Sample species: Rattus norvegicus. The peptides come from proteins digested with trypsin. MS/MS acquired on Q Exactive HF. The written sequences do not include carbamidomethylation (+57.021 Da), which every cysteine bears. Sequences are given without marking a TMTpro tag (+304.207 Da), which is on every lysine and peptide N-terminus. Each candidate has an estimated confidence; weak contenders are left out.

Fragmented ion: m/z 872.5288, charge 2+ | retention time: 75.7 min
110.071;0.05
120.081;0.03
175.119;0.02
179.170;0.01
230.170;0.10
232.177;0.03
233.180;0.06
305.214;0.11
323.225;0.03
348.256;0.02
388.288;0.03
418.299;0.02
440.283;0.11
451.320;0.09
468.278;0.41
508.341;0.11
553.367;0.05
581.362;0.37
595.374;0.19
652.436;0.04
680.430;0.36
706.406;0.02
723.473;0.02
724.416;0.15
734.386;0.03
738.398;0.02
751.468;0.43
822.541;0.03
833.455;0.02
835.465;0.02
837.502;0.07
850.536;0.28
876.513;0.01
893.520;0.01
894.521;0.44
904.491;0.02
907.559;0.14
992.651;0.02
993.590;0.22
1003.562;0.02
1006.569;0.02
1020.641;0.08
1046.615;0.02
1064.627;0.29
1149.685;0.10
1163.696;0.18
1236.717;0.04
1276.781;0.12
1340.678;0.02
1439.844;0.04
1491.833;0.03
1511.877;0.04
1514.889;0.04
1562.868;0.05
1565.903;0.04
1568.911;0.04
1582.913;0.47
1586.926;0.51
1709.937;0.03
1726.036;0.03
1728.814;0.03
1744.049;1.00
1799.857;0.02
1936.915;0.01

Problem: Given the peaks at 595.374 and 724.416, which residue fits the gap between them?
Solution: The difference is 129.042, which corresponds to glutamate (E), residue mass 129.043.

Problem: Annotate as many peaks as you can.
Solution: 451.320 = y1 +K | 508.341 = y2 +G | 595.374 = y3 +S | 724.416 = y4 +E | 837.502 = y5 +L | 894.521 = y6 +G | 993.590 = y7 +V | 1064.627 = y8 +A | 1163.696 = y9 +V | 1276.781 = y10 +I | 468.278 = b1 +Y | 581.362 = b2 +I | 680.430 = b3 +V | 751.468 = b4 +A | 850.536 = b5 +V | 907.559 = b6 +G | 1020.641 = b7 +L | 1149.685 = b8 +E | 1236.717 = b9 +S | 706.406 = y4-H2O | 876.513 = y6-H2O | 1046.615 = y8-H2O | 440.283 = a1 | 553.367 = a2 | 652.436 = a3 | 723.473 = a4 | 822.541 = a5 | 992.651 = a7 | 1744.049 = precursor | 305.214 = whole tag

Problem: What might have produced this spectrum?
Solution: YIVAVGLESGK (0.99)

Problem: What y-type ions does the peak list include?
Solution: y1, y2, y3, y4, y5, y6, y7, y8, y9 and y10.